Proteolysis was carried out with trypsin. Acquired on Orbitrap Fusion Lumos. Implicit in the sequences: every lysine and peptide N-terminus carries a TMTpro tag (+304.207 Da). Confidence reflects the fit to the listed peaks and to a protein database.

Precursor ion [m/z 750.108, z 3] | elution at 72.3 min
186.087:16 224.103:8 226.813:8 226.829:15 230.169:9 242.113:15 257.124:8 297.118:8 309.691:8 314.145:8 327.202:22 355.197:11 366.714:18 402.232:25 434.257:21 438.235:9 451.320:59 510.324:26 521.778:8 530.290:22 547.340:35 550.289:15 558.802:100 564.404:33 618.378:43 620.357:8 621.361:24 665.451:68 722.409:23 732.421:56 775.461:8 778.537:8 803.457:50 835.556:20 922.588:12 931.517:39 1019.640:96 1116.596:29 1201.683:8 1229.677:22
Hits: {"EIANAQQGLPSGITLK": "99%"}
PTMs: only the fixed ones
Molecular formula: C87[13C]14H172N22[15N]4O30
Intensity explained: 69%
Bonds covered: 14 of 15
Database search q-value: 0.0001
Peak annotations:
451.320 y1
564.404 y2
665.451 y3
778.537 y4
835.556 y5
922.588 y6
1019.640 y7
510.324 y7++
434.257 b1
547.340 b2
618.378 b3
732.421 b4
803.457 b5
931.517 b6
1116.596 b8
1229.677 b9
775.461 a5
1201.683 a9
186.087 int. AN
224.103 int. PSG-H2O
242.113 int. PSG
257.124 int. QQ
314.145 int. NAQ
355.197 int. GLPS